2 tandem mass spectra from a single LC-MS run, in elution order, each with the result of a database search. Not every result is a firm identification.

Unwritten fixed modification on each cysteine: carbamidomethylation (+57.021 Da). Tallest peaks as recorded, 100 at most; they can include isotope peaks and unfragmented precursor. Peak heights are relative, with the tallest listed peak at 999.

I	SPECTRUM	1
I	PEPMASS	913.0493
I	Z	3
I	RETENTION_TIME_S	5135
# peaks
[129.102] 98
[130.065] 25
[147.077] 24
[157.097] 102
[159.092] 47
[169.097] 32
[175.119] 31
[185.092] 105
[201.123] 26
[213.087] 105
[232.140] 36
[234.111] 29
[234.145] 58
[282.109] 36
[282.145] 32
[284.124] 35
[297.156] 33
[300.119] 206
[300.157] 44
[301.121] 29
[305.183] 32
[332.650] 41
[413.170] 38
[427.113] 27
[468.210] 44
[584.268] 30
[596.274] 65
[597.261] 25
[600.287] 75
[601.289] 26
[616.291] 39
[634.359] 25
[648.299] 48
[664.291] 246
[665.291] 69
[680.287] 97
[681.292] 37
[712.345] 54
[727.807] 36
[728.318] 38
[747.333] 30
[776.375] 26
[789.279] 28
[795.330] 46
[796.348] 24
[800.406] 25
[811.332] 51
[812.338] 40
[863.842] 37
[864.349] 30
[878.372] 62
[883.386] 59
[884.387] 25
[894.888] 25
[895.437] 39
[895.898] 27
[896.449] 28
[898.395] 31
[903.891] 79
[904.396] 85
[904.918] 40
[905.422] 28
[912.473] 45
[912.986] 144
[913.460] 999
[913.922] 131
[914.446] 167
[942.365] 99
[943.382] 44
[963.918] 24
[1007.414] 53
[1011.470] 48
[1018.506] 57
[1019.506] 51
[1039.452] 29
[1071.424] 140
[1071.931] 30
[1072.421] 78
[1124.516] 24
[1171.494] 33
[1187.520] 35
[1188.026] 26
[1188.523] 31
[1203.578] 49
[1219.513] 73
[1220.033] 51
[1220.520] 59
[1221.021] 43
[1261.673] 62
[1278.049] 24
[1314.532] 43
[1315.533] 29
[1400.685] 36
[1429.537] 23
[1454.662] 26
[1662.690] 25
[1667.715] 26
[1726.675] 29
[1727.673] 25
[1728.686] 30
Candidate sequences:
1. SPDPAQSEAKPEADGWEMM[Oxidation]PGMM[Oxidation]GR - 40%
2. SPDPAQSEAKPEADGWEMMPGM[Oxidation]M[Oxidation]GR - 40%
3. SPDPAQSEAKPEADGWEMM[Oxidation]PGM[Oxidation]MGR - 10%
4. SPDPAQSEAKPEADGWEM[Oxidation]MPGMM[Oxidation]GR - 5%
Peaks accounted for (top candidate):
* 175.12 = y1
* 232.14 = y2
* 284.12 = y5(2+)
* 664.29 = y6
* 332.65 = y6(2+)
* 811.33 = y7
* 942.37 = y8
* 1071.42 = y9
* 1314.53 = y11
* 1429.54 = y12
* 1726.68 = y15
* 863.84 = y15(2+)
* 1219.51 = y22(2+)
* 185.09 = b2
* 300.12 = b3
* 468.21 = b5
* 596.27 = b6
* 883.39 = b9
* 1011.47 = b10
* 898.40 = b17(2+)
* 963.92 = b18(2+)
* 747.33 = y7-64
* 878.37 = y8-64
* 1007.41 = y9-64
* 1187.52 = y22-64(2+)
* 282.11 = b3-18
* 795.33 = b8-17
* 1171.49 = b22-17(2+)
* 157.10 = a2
* 169.10 = int. PA
* 213.09 = int. PD
* 297.16 = int. PAQ
* 413.17 = int. PEAD
* 584.27 = int. PAQSEA
* 159.09 = Imm-W
* 301.12 = b3 isotope
* 665.29 = y6 isotope
* 812.34 = y7 isotope
* 864.35 = y15(2+) isotope
* 884.39 = b9 isotope
* 1072.42 = y9 isotope
* 1188.03 = y22-64(2+) isotope
* 1188.52 = y22-64(2+) 2nd isotope
* 1315.53 = y11 isotope
* 1727.67 = y15 isotope
* 1728.69 = y15 2nd isotope

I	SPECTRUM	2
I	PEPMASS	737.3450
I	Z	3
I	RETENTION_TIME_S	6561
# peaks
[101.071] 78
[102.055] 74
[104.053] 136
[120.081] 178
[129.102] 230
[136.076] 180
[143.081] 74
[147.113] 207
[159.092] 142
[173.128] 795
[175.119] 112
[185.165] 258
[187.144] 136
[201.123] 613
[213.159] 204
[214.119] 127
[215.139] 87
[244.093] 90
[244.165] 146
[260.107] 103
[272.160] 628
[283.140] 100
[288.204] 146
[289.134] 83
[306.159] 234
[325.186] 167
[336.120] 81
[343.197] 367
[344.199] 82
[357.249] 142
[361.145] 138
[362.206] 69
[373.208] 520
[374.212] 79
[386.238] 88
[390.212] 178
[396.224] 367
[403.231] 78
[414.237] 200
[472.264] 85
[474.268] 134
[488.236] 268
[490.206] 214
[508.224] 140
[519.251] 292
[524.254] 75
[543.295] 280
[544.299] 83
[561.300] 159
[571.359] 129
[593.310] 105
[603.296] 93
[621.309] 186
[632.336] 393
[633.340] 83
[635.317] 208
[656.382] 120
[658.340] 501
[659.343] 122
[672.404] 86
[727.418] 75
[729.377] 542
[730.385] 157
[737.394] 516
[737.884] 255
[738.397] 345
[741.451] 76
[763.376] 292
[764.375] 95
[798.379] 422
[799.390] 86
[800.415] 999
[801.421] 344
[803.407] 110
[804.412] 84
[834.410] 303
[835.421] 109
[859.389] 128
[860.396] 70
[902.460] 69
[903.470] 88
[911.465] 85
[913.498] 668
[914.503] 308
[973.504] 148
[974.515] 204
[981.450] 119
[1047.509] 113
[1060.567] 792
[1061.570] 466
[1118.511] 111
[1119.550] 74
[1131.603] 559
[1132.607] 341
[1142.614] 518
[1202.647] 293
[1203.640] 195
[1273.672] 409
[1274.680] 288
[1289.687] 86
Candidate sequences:
1. MKDLNAADIEGAM[Oxidation]AMIEGSAR - 90%
Modifications: oxidation on M13 | Error: -2.1 ppm | Matched intensity: 11% | Backbone bonds with an ion: 8 of 20
Peaks accounted for:
* 175.12 = y1
* 390.21 = y4
* 519.25 = y5
* 632.34 = y6
* 763.38 = y7
* 834.41 = y8
* 981.45 = y9
* 859.39 = b8
* 102.06 = Imm-E
* 104.05 = Imm-M
* 633.34 = y6 isotope
* 764.38 = y7 isotope
* 835.42 = y8 isotope
* 860.40 = b8 isotope
Apparently also in the isolation window: SIAAAFIAAGIDPEK, charge 2, m/z 737.40; its peaks: y1 147.11, b2 201.12, b3 272.16, b4 343.20, y3 373.21, b5 414.24, y4 488.24, b6 561.30, y6 658.34, y7 729.38, y8 800.42, y9 913.50, y10 1060.57, y11 1131.60, y12 1202.65, y13 1273.67

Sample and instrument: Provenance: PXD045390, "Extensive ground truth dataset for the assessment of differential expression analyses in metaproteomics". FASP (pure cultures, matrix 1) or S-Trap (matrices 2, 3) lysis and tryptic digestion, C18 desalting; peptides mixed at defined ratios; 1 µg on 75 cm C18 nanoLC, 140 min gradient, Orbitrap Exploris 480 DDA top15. Proteolysis was carried out with trypsin. Tandem mass spectra were obtained on Orbitrap Exploris 480 by means of HCD fragmentation.